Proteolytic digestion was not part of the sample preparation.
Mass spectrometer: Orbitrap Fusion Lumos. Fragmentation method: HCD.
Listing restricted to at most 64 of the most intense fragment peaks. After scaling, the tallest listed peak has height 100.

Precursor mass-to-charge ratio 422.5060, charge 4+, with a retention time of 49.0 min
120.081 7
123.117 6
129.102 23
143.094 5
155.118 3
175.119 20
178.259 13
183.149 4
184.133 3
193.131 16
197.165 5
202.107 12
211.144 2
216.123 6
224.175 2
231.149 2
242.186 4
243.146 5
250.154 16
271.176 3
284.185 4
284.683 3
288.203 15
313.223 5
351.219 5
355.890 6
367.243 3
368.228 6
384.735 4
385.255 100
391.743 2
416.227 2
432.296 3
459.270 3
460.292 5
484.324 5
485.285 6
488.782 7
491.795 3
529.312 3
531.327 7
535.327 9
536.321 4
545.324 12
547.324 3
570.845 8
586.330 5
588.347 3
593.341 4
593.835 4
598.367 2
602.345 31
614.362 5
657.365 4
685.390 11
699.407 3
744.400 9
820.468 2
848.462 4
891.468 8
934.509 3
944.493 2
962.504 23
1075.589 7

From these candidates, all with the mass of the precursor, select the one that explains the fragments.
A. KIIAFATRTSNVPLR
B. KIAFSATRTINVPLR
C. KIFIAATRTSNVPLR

KIAFSATRTINVPLR, listed as B.

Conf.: confident, 99%
Peak labels: 175.119 (y1), 288.203 (y2), 385.255 (y3), 193.131 (y3²⁺), 484.324 (y4), 598.367 (y5), 535.327 (y9²⁺), 570.845 (y10²⁺), 614.362 (y11²⁺), 242.186 (b2), 313.223 (b3), 460.292 (b4), 547.324 (b5), 488.782 (b9²⁺), 545.324 (b10²⁺), 602.345 (b11²⁺), 271.176 (y2-NH3), 367.243 (y3-H2O), 368.228 (y3-NH3), 224.175 (b2-H2O), 529.312 (b5-H2O), 536.321 (b10-H2O²⁺), 593.341 (b11-H2O²⁺), 593.835 (b11-NH3²⁺), 432.296 (a4), 183.149 (internal PL-CO), 211.144 (internal PL), 416.227 (internal SATR), 485.285 (internal RTIN), 120.081 (immonium F)